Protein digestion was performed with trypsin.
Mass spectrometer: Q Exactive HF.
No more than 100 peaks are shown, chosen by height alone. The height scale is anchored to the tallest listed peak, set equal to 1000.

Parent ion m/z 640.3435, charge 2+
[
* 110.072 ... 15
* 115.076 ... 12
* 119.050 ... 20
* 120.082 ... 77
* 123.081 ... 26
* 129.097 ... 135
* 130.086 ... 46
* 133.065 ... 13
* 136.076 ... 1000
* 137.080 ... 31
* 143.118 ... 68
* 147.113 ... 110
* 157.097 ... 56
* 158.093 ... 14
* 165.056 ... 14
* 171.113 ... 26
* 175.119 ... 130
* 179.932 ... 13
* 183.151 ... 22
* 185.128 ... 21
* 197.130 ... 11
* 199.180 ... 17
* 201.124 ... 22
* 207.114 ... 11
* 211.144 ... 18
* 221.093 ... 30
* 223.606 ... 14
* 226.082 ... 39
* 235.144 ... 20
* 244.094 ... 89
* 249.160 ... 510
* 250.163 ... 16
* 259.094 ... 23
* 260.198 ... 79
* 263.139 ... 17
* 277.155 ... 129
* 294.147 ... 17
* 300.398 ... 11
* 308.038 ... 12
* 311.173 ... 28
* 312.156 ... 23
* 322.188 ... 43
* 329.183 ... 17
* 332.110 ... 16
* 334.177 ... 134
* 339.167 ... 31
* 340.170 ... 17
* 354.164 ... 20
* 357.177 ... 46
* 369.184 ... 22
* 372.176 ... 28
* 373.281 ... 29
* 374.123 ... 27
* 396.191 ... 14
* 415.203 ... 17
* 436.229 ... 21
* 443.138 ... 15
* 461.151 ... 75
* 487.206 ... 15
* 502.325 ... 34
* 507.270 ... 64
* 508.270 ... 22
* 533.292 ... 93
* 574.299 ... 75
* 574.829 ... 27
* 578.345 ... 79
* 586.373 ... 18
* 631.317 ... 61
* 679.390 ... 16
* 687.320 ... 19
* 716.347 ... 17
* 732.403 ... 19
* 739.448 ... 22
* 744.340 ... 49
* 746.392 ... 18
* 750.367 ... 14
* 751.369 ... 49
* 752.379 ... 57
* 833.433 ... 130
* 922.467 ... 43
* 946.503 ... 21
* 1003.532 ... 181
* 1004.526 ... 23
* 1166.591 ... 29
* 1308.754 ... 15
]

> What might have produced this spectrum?
LYGLSDEELIK, 0.99

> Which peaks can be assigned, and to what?
130.086: y1-NH3
136.076: immonium Y
137.080: immonium Y iso1
143.118: int. GL-CO
147.113: y1
171.113: int. GL
201.124: int. LS
221.093: int. YG
249.160: a2
250.163: a2 iso1
259.094: int. EE
260.198: y2
277.155: b2
332.110: int. SDE
334.177: b3
354.164: int. EEL-H2O
372.176: int. EEL
373.281: y3
374.123: int. DEE
461.151: int. SDEE
487.206: int. DEEL
502.325: y4
746.392: y6
833.433: y7
946.503: y8
1003.532: y9
1166.591: y10